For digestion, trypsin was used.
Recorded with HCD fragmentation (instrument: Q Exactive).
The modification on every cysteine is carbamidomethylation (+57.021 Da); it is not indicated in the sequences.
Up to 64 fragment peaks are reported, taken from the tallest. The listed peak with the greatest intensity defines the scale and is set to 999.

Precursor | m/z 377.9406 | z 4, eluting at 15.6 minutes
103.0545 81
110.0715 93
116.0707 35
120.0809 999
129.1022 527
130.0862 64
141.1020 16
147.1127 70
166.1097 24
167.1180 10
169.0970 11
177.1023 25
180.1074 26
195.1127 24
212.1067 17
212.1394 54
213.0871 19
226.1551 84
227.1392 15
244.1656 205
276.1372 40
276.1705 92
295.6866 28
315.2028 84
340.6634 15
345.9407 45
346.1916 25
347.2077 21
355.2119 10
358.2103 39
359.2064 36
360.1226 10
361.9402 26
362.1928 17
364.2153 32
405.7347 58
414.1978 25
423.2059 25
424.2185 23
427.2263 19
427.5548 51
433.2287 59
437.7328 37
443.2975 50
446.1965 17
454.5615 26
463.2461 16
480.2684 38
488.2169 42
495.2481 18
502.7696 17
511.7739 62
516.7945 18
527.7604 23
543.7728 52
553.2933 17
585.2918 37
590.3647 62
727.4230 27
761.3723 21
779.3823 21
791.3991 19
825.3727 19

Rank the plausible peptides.
FKM(+15.99)PDM(+15.99)HFKAPK
Probability: 0.99

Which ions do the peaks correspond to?
110.07 = immonium H, 120.08 = immonium F, 129.10 = y1-H2O, 130.09 = y1-NH3, 141.10 = int(AP-CO), 147.11 = y1, 169.10 = int(AP), 212.11 = b3(2+), 213.09 = int(PD), 226.16 = y2-H2O, 227.14 = y2-NH3, 244.17 = y2, 276.14 = int(KM(+15.99)), 276.17 = b2, 295.69 = y5(2+), 315.20 = y3, 347.21 = int(FKA), 359.21 = b3-CH4SO, 360.12 = int(M(+15.99)PD), 361.94 = precursor-CH4SO(4+), 362.19 = precursor-CH4SO(4+) iso1, 364.22 = y6(2+), 405.73 = y7-CH4SO(2+), 423.21 = b3, 437.73 = y7(2+), 443.30 = y4, 454.56 = y11(3+), 463.25 = y8-CH4SO(2+), 488.22 = int(KM(+15.99)PD), 495.25 = y8(2+), 511.77 = y9-CH4SO(2+), 543.77 = y9(2+), 590.36 = y5, 727.42 = y6

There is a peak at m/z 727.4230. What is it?
The signal at m/z 727.4230 corresponds to y6, namely the last 6 residues (HFKAPK), charge 1+.

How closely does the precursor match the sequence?
m/z calculated: 377.9402. Resulting error: +1.1 ppm.

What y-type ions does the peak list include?
y1, y2, y3, y4, y5, y6, y7, y8, y9 and y11.

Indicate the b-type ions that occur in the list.
b2 and b3.